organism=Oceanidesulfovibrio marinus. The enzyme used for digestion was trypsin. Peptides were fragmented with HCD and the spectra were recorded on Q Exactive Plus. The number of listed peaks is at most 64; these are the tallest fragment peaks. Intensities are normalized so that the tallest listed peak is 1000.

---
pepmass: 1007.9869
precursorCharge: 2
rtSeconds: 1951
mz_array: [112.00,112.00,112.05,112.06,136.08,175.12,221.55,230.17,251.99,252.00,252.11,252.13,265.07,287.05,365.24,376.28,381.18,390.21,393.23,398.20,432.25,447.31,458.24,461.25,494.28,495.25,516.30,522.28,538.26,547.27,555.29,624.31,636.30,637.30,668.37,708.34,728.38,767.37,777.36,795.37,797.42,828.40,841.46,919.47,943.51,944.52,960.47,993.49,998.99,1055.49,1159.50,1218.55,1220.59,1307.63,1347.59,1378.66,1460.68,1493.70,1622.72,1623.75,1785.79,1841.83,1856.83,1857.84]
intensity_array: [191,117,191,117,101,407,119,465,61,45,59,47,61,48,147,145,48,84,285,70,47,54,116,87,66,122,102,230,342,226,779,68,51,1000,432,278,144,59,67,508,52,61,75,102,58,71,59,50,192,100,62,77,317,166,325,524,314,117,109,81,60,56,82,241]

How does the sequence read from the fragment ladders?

At charge 2+, a precursor m/z of 1007.9869 gives a neutral mass of 2013.959 Da.

From a start of water plus a proton (19.018), the y ions read from the C-terminal end:
y1 175.12: +156.10 = R
y ion 458.24: +283.12 = possibly P + W
y ion 555.29: +97.05 = P
y ion 668.37: +113.08 = L/I
y ion 797.42: +129.05 = E
y ion 960.47: +163.05 = Y
y ion 1220.59: +260.12 = possibly L/I + M(+15.99), or P + Y
y ion 1307.63: +87.04 = S
y ion 1378.66: +71.03 = A
y ion 1493.70: +115.04 = D
Remainder from the last y ion to MH+: 521.27 = possibly E + Y, after taking off the terminal +229.16

b fragments, read from the N-terminus, starting with one proton (1.007):
b1 393.23: +392.22 = Y with the terminal +229.16
b2 522.28: +129.05 = E
b3 637.30: +115.02 = D
b4 708.34: +71.04 = A
b5 795.37: +87.03 = S
b7 1055.49: +260.12 = possibly L/I + M(+15.99), or P + Y
b8 1218.55: +163.06 = Y
b9 1347.59: +129.04 = E
b10 1460.68: +113.09 = L/I

So far the sequence reads [+229.1629]-YEDAS(260.12 Da)YELP(283.12 Da)R, with masses in place of the unread parts. I and L are not distinguished.

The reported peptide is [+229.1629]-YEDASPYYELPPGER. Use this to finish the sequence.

The gap of 260.12 is PY, calculated 260.116.
The gap of 283.12 is PGE, calculated 283.117.
Peptide mass: 2013.952 Da (calculated).

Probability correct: 99%
Assigned peaks: 136.08 immonium Y; 175.12 y1; 230.17 cleaved tag; 365.24 a1; 381.18 int(PPGE); 390.21 y7-H2O²⁺; 393.23 b1; 458.24 y4; 494.28 a2; 522.28 b2; 538.26 y5-NH3; 555.29 y5; 637.30 b3; 668.37 y6; 708.34 b4; 767.37 a5; 777.36 b5-H2O; 795.37 b5; 797.42 y7; 960.47 y8; 1055.49 b7; 1218.55 b8; 1220.59 y10; 1307.63 y11; 1347.59 b9; 1378.66 y12; 1460.68 b10; 1493.70 y13; 1622.72 y14